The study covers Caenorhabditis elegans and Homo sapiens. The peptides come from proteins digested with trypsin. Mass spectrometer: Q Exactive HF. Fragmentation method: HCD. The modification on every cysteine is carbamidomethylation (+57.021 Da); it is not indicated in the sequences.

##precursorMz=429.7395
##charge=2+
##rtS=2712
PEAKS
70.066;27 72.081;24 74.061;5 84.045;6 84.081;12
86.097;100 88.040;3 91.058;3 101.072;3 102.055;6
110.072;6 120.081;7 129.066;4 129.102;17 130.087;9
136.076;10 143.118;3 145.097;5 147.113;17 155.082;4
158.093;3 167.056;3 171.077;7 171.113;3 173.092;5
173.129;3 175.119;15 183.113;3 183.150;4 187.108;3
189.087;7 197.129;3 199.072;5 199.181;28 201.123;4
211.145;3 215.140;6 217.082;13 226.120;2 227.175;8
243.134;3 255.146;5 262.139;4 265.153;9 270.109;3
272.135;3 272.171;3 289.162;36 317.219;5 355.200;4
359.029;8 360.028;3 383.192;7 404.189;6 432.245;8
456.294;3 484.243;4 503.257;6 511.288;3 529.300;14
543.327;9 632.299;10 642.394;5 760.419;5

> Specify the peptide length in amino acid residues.
8 amino acid residues.

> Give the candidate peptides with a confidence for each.
TDVSALPR
Match confidence: 98%

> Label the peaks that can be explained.
P immonium: 70.066
V immonium: 72.081
a1: 74.061
L/I immonium: 86.097
D immonium: 88.040
y1-17: 158.093
y1: 175.119
a2: 189.087
b2-18: 199.072
b2: 217.082
y2-17: 255.146
y2: 272.171
y4: 456.294
y5: 543.327
y6: 642.394

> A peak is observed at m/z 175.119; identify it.
m/z 175.119 represents y1, namely the last residue (R), charge 1+.